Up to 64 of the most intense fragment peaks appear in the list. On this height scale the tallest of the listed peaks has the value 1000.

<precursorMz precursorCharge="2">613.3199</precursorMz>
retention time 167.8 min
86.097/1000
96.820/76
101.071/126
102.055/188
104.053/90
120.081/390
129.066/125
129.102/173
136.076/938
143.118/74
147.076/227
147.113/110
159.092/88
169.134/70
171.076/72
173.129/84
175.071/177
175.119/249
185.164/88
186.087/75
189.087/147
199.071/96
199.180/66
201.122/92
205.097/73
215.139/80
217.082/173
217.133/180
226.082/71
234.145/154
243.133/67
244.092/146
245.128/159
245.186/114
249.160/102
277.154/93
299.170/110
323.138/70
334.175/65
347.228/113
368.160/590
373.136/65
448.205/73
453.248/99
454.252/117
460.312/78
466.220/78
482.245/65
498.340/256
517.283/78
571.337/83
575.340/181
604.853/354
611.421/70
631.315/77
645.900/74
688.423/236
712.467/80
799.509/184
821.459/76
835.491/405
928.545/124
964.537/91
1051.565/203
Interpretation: SSSEFLDIISK
Estimated confidence: very high
Mods: none
Monoisotopic mass: 1224.6238 Da
Error: +1.2 ppm
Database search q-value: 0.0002
Neutral mass: 1224.625 Da
What each peak is:
86.097/1000 immonium L/I
96.820/76 unknown
101.071/126 unknown
102.055/188 immonium E
104.053/90 unknown
120.081/390 immonium F
129.066/125 unknown
129.102/173 y1-H2O
136.076/938 unknown
143.118/74 unknown
147.076/227 a2
147.113/110 y1
159.092/88 unknown
169.134/70 unknown
171.076/72 unknown
173.129/84 unknown
175.071/177 b2
175.119/249 unknown
185.164/88 unknown
186.087/75 unknown
189.087/147 unknown
199.071/96 unknown
199.180/66 unknown
201.122/92 unknown
205.097/73 unknown
215.139/80 unknown
217.082/173 unknown
217.133/180 unknown
226.082/71 unknown
234.145/154 y2
243.133/67 unknown
244.092/146 b3-H2O
245.128/159 unknown
245.186/114 unknown
249.160/102 unknown
277.154/93 unknown
299.170/110 unknown
323.138/70 unknown
334.175/65 unknown
347.228/113 y3
368.160/590 unknown
373.136/65 b4-H2O
448.205/73 unknown
453.248/99 unknown
454.252/117 unknown
460.312/78 y4
466.220/78 unknown
482.245/65 unknown
498.340/256 unknown
517.283/78 y9-H2O^2
571.337/83 unknown
575.340/181 y5
604.853/354 unknown
611.421/70 unknown
631.315/77 unknown
645.900/74 unknown
688.423/236 y6
712.467/80 unknown
799.509/184 unknown
821.459/76 unknown
835.491/405 y7
928.545/124 unknown
964.537/91 y8
1051.565/203 y9
Probable co-eluting peptide: QGLESTLPLLR (2+, m/z 613.86): y1 175.119, b2 186.087, b3 299.170, y4 498.340, y5 611.421, y6 712.467, y8 928.545

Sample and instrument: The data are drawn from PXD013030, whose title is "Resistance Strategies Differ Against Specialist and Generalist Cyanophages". Recorded for this sample: organism: Synechococcus; treatment: uninfected. Protein cleavage by trypsin. Which instrument and fragmentation? Q Exactive and HCD.